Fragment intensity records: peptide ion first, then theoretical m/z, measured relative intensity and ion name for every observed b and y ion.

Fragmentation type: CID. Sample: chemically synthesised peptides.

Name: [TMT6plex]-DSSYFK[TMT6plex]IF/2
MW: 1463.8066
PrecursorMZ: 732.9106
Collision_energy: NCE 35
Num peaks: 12
345.197 16 b1
432.229 7 b2
519.261 8 b3
593.829 84 b6^2
636.428 53 y3
650.371 100 b7^2
682.325 12 b4
783.497 13 y4
829.393 11 b5
946.560 9 y5
1033.592 10 y6
1120.624 18 y7

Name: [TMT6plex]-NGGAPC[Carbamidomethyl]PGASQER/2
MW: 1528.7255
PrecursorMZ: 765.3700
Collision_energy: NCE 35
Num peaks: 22
344.213 17 b1
401.235 10 b2
432.220 2 y3
458.256 40 b3
501.227 37 y9^2
519.252 8 y4
529.293 66 b4
590.289 3 y5
626.346 4 b5
647.311 4 y6
744.363 40 y7
786.377 38 b6
904.394 6 y8
940.451 7 b8
1001.447 100 y9
1011.488 16 b9
1072.484 11 y10
1098.520 5 b10
1129.505 12 y11
1186.527 24 y12
1226.578 4 b11
1355.621 17 b12

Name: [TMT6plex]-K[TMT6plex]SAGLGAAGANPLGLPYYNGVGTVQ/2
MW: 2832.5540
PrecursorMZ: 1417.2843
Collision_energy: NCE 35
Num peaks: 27
560.304 3 y6
587.428 3 b1
674.460 3 b2
727.430 2 b12^2
745.497 3 b3
783.972 5 b13^2
802.519 3 b4
812.483 15 b14^2
869.025 22 b15^2
915.603 6 b5
972.624 4 b6
999.083 4 b17^2
1043.661 9 b7
1080.615 12 b18^2
1114.698 12 b8
1171.720 5 b9
1215.681 1 b21^2
1242.757 14 b10
1244.192 1 b22^2
1294.715 3 b23^2
1356.800 49 b11
1453.853 2 b12
1566.937 22 b13
1623.958 20 b14
1719.870 2 y17
1737.042 100 b15
1997.158 6 b17

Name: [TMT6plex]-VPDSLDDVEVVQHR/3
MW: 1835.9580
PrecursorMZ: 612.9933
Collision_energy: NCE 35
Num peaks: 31
175.119 3 y1
270.156 3 y4^2
312.178 24 y2
319.690 18 y5^2
329.239 53 b1
384.212 18 y6^2
426.291 1 b2
433.746 19 y7^2
440.236 58 y3
491.259 31 y8^2
539.305 97 y4
541.318 37 b3
548.773 15 y9^2
605.315 3 y10^2
628.350 37 b4
638.373 73 y5
648.831 25 y11^2
741.434 22 b5
754.871 13 y13^2
767.416 100 y6
831.930 21 b13^2
856.461 24 b6
866.484 9 y7
971.488 98 b7
981.511 7 y8
1070.557 17 b8
1096.538 7 y9
1199.599 22 b9
1298.668 5 b10
1397.736 1 b11
1525.795 1 b12

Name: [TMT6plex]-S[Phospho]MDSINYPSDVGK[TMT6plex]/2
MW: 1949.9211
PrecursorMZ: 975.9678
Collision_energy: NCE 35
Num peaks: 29
376.276 26 y1
397.169 7 b1
433.297 20 y2
528.209 2 b2
532.366 51 y3
554.795 1 y8^2
611.337 1 y9^2
643.236 38 b3
647.393 9 y4
654.854 2 y10^2
712.367 9 y11^2
730.268 6 b4
734.425 6 y5
777.887 2 y12^2
831.477 100 y6
843.352 10 b5
957.395 26 b6
994.541 33 y7
1108.584 31 y8
1120.458 46 b7
1217.511 1 b8
1221.668 10 y9
1304.543 4 b9
1308.700 55 y10
1419.570 15 b10
1423.727 6 y11
1518.639 6 b11
1554.767 8 y12
1575.660 5 b12

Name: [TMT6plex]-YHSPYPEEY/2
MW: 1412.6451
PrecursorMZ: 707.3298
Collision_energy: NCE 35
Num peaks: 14
311.124 2 y2
357.692 2 b4^2
393.234 2 b1
439.224 9 b5^2
487.750 4 b6^2
530.292 11 b2
537.219 49 y4
552.272 23 b7^2
617.324 100 b3
714.377 1 b4
797.335 11 y6
877.441 82 b5
884.367 6 y7
1103.536 3 b7

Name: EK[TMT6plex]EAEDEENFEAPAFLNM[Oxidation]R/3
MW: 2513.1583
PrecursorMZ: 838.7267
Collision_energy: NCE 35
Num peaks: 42
432.723 9 y7^2
436.197 12 y3
468.242 8 y8^2
487.308 3 b2
530.753 2 b7^2
532.763 2 y9^2
549.281 14 y4
595.275 5 b8^2
606.298 5 y10^2
616.350 8 b3
652.296 11 b9^2
663.319 3 y11^2
687.387 6 b4
696.350 20 y5
725.830 41 b10^2
727.840 3 y12^2
767.387 11 y6
790.352 53 b11^2
792.362 6 y13^2
816.430 6 b5
825.870 47 b12^2
849.875 2 y14^2
864.440 100 y7
874.397 5 b13^2
909.915 16 b14^2
914.396 5 y15^2
931.457 5 b6
935.477 38 y8
949.915 3 y16^2
983.449 20 b15^2
1014.436 5 y17^2
1039.991 23 b16^2
1060.500 6 b7
1064.519 23 y9
1097.013 3 b17^2
1170.531 6 b18^2
1189.542 5 b8
1211.588 3 y10
1303.585 3 b9
1325.631 2 y11
1579.696 3 b11
1650.733 6 b12

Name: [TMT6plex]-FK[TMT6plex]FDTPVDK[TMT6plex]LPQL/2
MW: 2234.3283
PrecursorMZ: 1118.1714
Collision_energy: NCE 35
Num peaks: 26
357.213 1 y3
470.297 1 y4
471.795 8 y6^2
647.384 2 b7^2
704.897 5 b8^2
734.497 7 b2
827.555 34 y5
881.565 3 b3
883.526 59 b9^2
930.056 4 y12^2
940.068 100 b10^2
942.582 5 y6
988.595 5 b11^2
996.592 67 b4
1041.651 2 y7
1052.624 25 b12^2
1097.640 8 b5
1138.703 6 y8
1239.751 26 y9
1293.761 4 b7
1354.778 3 y10
1408.788 49 b8
1501.846 3 y11
1766.046 2 b9
1859.104 1 y12
1879.130 5 b10

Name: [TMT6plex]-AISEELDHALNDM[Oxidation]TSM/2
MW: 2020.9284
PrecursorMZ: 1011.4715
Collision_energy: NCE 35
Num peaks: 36
301.207 7 b1
414.291 19 b2
485.173 7 y4
501.323 7 b3
562.793 22 b8^2
575.729 4 y10^2
598.311 44 b9^2
600.200 4 y5
630.366 22 b4
654.854 37 b10^2
696.792 7 y12^2
711.875 26 b11^2
714.243 15 y6
759.409 33 b5
761.313 7 y13^2
769.388 85 b12^2
804.829 7 y14^2
827.327 19 y7
842.906 70 b13^2
861.371 19 y15^2
872.493 41 b6
893.430 44 b14^2
898.365 19 y8
936.946 41 b15^2
987.520 100 b7
1035.423 22 y9
1124.578 63 b8
1150.450 11 y10
1195.616 63 b9
1263.534 7 y11
1308.700 59 b10
1392.577 7 y12
1422.743 11 b11
1537.770 15 b12
1608.652 7 y14
1721.736 4 y15

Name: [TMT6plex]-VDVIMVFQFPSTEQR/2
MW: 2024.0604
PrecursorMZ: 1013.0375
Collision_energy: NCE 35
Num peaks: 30
303.178 6 y2
329.239 11 b1
432.220 2 y3
444.266 100 b2
533.268 2 y4
543.334 60 b3
619.812 1 y10^2
620.300 5 y5
656.418 68 b4
685.332 1 y11^2
717.353 54 y6
787.459 91 b5
791.408 1 y13^2
848.922 4 y14^2
864.421 43 y7
886.527 84 b6
992.480 22 y8
1033.595 28 b7
1139.548 96 y9
1161.654 50 b8
1238.616 50 y10
1308.722 34 b9
1369.657 74 y11
1405.775 2 b10
1482.741 44 y12
1492.807 2 b11
1581.809 49 y13
1696.836 25 y14
1722.897 5 b13
1850.956 4 b14

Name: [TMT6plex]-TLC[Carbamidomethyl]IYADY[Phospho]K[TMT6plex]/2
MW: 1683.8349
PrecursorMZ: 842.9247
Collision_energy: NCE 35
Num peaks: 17
331.218 10 b1
376.276 7 y1
444.302 19 b2
604.333 33 b3
619.305 100 y2
621.277 2 y7^2
717.417 40 b4
734.332 18 y3
805.369 39 y4
880.480 30 b5
951.517 17 b6
968.433 58 y5
1066.544 100 b7
1081.517 21 y6
1241.547 12 y7
1309.574 5 b8
1354.632 13 y8

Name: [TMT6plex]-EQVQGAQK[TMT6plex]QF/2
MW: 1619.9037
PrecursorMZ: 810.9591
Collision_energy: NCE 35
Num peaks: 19
359.213 15 b1
454.264 1 y6^2
487.271 27 b2
518.293 4 y7^2
567.827 3 y8^2
586.340 21 b3
651.403 27 y3
664.390 54 b8^2
714.398 44 b4
728.420 100 b9^2
771.420 30 b5
779.461 91 y4
842.457 12 b6
850.498 5 y5
907.520 28 y6
970.516 11 b7
1035.578 19 y7
1134.647 14 y8
1262.705 14 y9